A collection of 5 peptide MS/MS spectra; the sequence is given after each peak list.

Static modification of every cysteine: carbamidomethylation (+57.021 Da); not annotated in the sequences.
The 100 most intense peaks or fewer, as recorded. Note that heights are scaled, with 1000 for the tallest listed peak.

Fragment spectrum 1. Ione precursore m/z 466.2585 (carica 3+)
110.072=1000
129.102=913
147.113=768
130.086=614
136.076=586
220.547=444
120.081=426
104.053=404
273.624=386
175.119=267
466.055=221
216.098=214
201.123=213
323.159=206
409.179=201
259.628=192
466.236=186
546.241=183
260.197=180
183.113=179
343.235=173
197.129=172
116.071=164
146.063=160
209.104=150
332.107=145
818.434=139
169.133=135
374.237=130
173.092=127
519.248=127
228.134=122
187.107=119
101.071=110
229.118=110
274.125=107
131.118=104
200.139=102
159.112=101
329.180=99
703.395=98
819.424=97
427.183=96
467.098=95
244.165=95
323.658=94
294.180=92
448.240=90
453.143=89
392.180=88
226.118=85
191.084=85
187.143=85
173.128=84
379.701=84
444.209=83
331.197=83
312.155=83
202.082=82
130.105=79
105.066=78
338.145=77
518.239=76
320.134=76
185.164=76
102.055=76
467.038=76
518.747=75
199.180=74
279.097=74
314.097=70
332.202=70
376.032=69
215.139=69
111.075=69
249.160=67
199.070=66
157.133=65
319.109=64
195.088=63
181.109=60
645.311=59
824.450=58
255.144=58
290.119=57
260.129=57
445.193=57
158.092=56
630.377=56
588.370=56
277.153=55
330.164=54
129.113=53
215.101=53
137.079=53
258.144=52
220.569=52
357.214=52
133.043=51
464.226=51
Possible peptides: {"HAEAHVLYDVIK selected as M+2": "fairly high, 90%"}
Intensity explained: 43%
Backbone bonds with an ion: 9 of 11
Fragment matches:
147.113  y1+
260.197  y2+
209.104  b2+
338.145  b3+
409.179  b4+
546.241  b5+
273.624  b5++
645.311  b6+
323.159  b6++
379.701  b7++
518.747  b9++
129.102  y1-H2O+
130.086  y1-NH3+
320.134  b3-H2O+
181.109  a2+
392.180  LYD internal
102.055  immonium E
110.072  immonium H
136.076  immonium Y
111.075  immonium H M+1
130.105  y1-H2O+ M+1
137.079  immonium Y M+1
274.125  b5++ M+1
323.658  b6++ M+1
519.248  b9++ M+1

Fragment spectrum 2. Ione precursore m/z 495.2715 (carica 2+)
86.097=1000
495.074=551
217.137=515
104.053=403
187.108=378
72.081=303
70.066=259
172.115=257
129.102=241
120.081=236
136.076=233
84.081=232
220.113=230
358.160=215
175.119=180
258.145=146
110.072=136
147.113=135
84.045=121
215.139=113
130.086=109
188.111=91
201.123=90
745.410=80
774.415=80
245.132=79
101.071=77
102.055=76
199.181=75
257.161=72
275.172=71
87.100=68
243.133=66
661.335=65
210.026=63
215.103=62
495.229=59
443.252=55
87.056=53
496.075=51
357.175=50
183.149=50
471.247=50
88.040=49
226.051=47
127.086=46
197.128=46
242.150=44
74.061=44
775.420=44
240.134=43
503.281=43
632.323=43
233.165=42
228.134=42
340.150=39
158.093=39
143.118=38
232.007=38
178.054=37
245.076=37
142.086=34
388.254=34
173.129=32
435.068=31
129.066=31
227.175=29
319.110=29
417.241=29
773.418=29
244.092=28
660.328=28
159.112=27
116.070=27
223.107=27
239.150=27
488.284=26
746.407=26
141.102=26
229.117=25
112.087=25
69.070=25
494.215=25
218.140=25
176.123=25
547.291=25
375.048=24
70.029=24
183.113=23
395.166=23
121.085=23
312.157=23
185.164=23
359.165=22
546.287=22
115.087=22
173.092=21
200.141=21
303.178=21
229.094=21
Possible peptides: {"MLLEDIQK": "high, 98%"}
Intensity explained: 43%
Backbone bonds with an ion: 6 of 7
Fragment matches:
147.113  y1+
275.172  y2+
388.254  y3+
503.281  y4+
632.323  y5+
745.410  y6+
245.132  b2+
129.102  y1-H2O+
130.086  y1-NH3+
257.161  y2-H2O+
258.145  y2-NH3+
217.137  a2+
340.150  LED-H2O internal
357.175  DIQ internal
358.160  LED internal
471.247  LLED internal
84.045  immonium E-H2O
84.081  immonium K-NH3
86.097  immonium L/I
88.040  immonium D
101.071  immonium Q
102.055  immonium E
104.053  immonium M
87.100  immonium L/I M+1
218.140  a2+ M+1
359.165  LED internal M+1
746.407  y6+ M+1

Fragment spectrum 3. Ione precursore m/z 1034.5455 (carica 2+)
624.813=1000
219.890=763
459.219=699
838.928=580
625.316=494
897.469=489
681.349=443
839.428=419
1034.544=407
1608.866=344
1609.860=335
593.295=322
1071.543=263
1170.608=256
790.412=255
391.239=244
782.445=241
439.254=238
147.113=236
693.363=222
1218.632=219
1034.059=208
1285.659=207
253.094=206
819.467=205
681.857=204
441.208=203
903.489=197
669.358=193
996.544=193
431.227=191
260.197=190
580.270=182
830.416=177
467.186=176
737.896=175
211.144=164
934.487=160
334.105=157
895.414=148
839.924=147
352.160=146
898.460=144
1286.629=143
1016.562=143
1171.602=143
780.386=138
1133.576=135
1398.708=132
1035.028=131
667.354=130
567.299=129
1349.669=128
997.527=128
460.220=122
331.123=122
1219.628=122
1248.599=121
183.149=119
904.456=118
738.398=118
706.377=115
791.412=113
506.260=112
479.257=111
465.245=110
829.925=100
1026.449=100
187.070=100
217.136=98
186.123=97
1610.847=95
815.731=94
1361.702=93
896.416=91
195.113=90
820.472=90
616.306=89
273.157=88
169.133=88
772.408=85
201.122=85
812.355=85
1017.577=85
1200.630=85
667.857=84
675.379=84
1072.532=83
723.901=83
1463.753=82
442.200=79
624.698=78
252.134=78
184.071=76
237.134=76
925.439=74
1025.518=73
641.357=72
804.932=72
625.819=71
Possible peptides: {"KGSGEPLIDVHDLISDMIK selected as M+1": "high, 99%"}
Intensity explained: 70%
Backbone bonds with an ion: 15 of 18
Fragment matches:
147.113  y1+
260.197  y2+
391.239  y3+
506.260  y4+
593.295  y5+
706.377  y6+
819.467  y7+
934.487  y8+
1071.543  y9+
1170.608  y10+
1285.659  y11+
1398.708  y12+
1608.866  y14+
804.932  y14++
186.123  b2+
273.157  b3+
459.219  b5+
669.358  b7+
782.445  b8+
897.469  b9+
996.544  b10+
1133.576  b11+
567.299  b11++
1248.599  b12+
624.813  b12++
1361.702  b13+
681.349  b13++
737.896  b14++
838.928  b16++
904.456  b17++
441.208  b5-H2O+
442.200  b5-NH3+
616.306  b12-NH3++
772.408  b15-H2O++
829.925  b16-H2O++
830.416  b16-NH3++
431.227  a5+
641.357  a7+
1025.518  p-NH3++
183.149  PL-CO internal
187.070  GE internal
201.122  IS internal
211.144  PL internal
237.134  VH internal
253.094  HD internal
331.123  GSGE internal
334.105  SDM internal
352.160  DVH internal
439.254  PLID internal
465.245  IDVH internal
467.186  DVHD internal
479.257  HDLI internal
675.379  PLIDVH internal
460.220  b5+ M+1
625.316  b12++ M+1
625.819  b12++ M+2
681.857  b13++ M+1
738.398  b14++ M+1
820.472  y7+ M+1
839.428  b16++ M+1
839.924  b16++ M+2
1171.602  y10+ M+1
1609.860  y14+ M+1

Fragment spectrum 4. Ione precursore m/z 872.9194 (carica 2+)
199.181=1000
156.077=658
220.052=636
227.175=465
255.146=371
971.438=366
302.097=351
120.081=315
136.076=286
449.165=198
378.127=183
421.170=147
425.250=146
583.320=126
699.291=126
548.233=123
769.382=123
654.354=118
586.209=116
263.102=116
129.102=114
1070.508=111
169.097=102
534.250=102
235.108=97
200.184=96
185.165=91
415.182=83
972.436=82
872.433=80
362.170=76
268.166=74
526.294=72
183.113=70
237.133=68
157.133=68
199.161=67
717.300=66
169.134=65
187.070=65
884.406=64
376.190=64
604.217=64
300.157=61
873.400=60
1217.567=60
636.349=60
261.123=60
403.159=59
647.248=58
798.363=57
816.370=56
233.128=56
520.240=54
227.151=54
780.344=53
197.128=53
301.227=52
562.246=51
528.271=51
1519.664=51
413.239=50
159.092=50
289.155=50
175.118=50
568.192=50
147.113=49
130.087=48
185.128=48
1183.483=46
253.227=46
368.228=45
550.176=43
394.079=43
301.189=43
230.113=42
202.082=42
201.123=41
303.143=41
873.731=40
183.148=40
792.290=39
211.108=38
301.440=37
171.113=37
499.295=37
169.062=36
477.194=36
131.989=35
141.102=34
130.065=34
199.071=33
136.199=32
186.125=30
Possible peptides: {"IIADDFVSDDAGTGIVH": "high, 99%"}
Intensity explained: 59%
Backbone bonds with an ion: 15 of 16
Fragment matches:
156.077  y1+
255.146  y2+
368.228  y3+
425.250  y4+
526.294  y5+
583.320  y6+
654.354  y7+
769.382  y8+
884.406  y9+
971.438  y10+
1070.508  y11+
1217.567  y12+
816.370  y16++
227.175  b2+
413.239  b4+
528.271  b5+
237.133  y2-H2O+
636.349  y7-H2O+
376.190  y8-H2O++
199.181  a2+
157.133  IA-CO internal
171.113  GI internal
185.128  IA internal
187.070  AD internal
230.113  AGT internal
235.108  DF-CO internal
263.102  DF internal
300.157  IAD internal
302.097  ADD internal
362.170  DFV internal
378.127  DDF internal
415.182  IADD internal
449.165  ADDF internal
477.194  DDFV internal
120.081  immonium F
200.184  a2+ M+1
972.436  y10+ M+1

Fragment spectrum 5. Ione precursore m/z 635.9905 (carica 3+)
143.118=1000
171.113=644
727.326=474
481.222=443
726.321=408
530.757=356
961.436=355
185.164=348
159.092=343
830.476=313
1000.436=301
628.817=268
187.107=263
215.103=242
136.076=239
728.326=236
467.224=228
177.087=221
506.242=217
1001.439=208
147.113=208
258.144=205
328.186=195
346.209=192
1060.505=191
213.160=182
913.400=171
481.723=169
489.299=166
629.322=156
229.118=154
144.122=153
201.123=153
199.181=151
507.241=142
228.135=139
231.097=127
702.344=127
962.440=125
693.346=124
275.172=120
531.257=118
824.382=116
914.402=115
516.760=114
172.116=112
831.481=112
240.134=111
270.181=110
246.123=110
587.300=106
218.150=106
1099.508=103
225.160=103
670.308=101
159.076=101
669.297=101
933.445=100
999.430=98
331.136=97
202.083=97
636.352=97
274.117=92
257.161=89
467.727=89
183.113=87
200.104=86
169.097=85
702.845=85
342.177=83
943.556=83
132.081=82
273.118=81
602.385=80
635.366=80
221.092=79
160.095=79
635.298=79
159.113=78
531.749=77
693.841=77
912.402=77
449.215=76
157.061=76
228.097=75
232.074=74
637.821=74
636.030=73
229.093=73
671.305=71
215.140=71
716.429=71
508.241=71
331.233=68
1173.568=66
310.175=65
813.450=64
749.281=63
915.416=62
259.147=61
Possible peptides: {"VLETHEDHVITEVLNSA": "high, 99%"}
Intensity explained: 24%
Backbone bonds with an ion: 8 of 16
Fragment matches:
177.087  y2+
213.160  b2+
824.382  b7+
961.436  b8+
481.222  b8++
1060.505  b9+
530.757  b9++
587.300  b10++
637.821  b11++
702.344  b12++
159.076  y2-H2O+
273.118  y3-H2O+
628.817  b11-H2O++
185.164  a2+
933.445  a8+
481.723  b8++ M+1
531.257  b9++ M+1
629.322  b11-H2O++ M+1
702.845  b12++ M+1
962.440  b8+ M+1

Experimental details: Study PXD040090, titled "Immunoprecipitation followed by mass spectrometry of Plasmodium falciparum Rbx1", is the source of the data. Derived from Plasmodium falciparum 3D7. The sample: genotype: episomal PfRbx1-myc expression; treatment: Myc-Trap immunoprecipitation; extract: anti-Myc immunoprecipitate eluate. Digestion of the proteins employed trypsin. Instrument: Q Exactive HF; fragmentation: HCD.